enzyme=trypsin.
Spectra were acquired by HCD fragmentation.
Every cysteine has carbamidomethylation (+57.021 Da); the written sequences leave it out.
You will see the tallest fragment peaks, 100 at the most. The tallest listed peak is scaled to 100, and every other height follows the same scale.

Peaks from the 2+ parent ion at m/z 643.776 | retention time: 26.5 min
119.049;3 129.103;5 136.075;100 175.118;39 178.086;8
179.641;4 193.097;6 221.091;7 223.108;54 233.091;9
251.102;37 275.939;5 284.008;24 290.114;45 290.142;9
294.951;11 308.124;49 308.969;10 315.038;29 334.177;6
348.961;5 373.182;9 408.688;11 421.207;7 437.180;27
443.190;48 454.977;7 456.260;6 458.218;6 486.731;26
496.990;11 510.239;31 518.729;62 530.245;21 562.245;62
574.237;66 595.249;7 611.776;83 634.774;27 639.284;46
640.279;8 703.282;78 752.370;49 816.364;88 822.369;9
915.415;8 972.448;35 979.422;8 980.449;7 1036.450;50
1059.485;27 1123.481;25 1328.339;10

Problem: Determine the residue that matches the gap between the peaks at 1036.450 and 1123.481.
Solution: They sit 87.031 apart, and that matches serine (S) (residue mass 87.032).

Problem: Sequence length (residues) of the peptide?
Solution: A total of 10 residues.

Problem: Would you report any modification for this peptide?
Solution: Yes - oxidation on M8.

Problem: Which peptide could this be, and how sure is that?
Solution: YSGYLEHM[Oxidation]DR
Probability: 0.99

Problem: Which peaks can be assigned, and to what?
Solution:
imm. Y: 136.08
y1: 175.12
internal GY-CO: 193.10
internal GY: 221.09
a2: 223.11
b2-H2O: 233.09
b2: 251.10
b3-H2O: 290.11
y2: 290.14
b3: 308.12
internal GYL: 334.18
y3-CH4SO: 373.18
y6^2+: 408.69
internal SGYL: 421.21
y3: 437.18
y8-CH4SO^2+: 486.73
y4-CH4SO: 510.24
y8^2+: 518.73
y9-CH4SO^2+: 530.25
y9^2+: 562.25
y4: 574.24
p-CH4SO^2+: 611.78
p-H2O^2+: 634.77
y5-CH4SO: 639.28
y5: 703.28
y6-CH4SO: 752.37
y6: 816.36
y8-CH4SO: 972.45
y7: 979.42
y8: 1036.45
y9-CH4SO: 1059.49
y9: 1123.48

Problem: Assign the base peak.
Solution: mz=136.075; ion=imm. Y; description=the immonium ion of tyrosine

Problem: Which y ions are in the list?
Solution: y1, y2, y3, y4, y5, y6, y7, y8 and y9.